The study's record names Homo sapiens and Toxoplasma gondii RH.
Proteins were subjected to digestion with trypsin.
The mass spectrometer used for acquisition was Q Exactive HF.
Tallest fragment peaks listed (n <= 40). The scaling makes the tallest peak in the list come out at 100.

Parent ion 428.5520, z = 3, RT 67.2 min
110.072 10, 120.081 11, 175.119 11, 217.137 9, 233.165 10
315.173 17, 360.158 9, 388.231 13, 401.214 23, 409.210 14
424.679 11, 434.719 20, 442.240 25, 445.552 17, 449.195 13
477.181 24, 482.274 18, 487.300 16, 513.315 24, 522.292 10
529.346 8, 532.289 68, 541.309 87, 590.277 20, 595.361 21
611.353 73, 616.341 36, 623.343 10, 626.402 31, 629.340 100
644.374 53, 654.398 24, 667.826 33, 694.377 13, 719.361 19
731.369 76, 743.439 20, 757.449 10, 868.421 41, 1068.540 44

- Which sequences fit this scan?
  DSHHLATLFDK (confidence 0.99)

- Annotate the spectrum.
  409.21 → y3
522.29 → y4
623.34 → y5
694.38 → y6
477.18 → b4
590.28 → b5
532.29 → y9-H2O²⁺
110.07 → imm H
120.08 → imm F

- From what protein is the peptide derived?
  Serine protease inhibitor, putative (BN1205_005670, B6KGP8, Toxoplasma gondii), residues 261 to 271.

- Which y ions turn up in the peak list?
  y3, y4, y5 and y6.

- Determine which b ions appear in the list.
  b4 and b5.

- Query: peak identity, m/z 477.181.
  The signal at m/z 477.181 is annotated b4: the first 4 residues (DSHH), charge 1+.